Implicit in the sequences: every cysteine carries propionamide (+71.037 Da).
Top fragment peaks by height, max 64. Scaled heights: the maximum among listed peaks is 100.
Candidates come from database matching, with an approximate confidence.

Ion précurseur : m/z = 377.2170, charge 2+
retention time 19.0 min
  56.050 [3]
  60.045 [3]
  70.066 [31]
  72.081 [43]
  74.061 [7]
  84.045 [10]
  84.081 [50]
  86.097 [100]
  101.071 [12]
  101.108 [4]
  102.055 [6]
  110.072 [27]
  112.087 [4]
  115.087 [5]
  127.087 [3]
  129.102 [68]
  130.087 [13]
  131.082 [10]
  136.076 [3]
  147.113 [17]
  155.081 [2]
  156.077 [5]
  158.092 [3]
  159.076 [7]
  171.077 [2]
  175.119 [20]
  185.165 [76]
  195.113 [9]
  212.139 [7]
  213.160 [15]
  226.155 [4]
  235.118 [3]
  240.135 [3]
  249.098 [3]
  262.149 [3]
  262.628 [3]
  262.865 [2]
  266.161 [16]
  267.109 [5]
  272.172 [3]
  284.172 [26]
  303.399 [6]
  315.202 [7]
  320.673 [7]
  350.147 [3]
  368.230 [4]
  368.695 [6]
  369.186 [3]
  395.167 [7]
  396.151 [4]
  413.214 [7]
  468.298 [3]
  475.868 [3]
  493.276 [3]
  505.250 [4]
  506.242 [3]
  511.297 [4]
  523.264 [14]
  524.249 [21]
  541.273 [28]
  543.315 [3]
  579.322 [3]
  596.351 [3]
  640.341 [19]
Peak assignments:
ion	m/z
y1+ +K	147.113
y3+ +HE	413.214
y5+ +AG	541.273
y6+ +V	640.341
y6++	320.673
b2+ +LV	213.160
y1-H2O+	129.102
y1-NH3+	130.087
y5-H2O+	523.264
y5-NH3+	524.249
y5-NH3++	262.628
a2+	185.165
internal-HE-H2O	249.098
internal-HE	267.109
internal-AGHE	395.167
immonium V	72.081
immonium E-H2O	84.045
immonium K-NH3	84.081
immonium L/I	86.097
immonium K	101.108
immonium E	102.055
immonium H	110.072
Interpretation: LVAGHEK, toss-up, 60% / LVAGEHK, long shot, 15%

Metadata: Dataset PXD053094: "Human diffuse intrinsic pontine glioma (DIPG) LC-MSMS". The sample derives from Homo sapiens. The sample: material: anti-Flag immunoprecipitate from whole-cell lysate; extract: Flag affinity pull-down, SDS-PAGE gel bands. The digest was prepared with trypsin. Instrument = Q Exactive HF; fragmentation = HCD.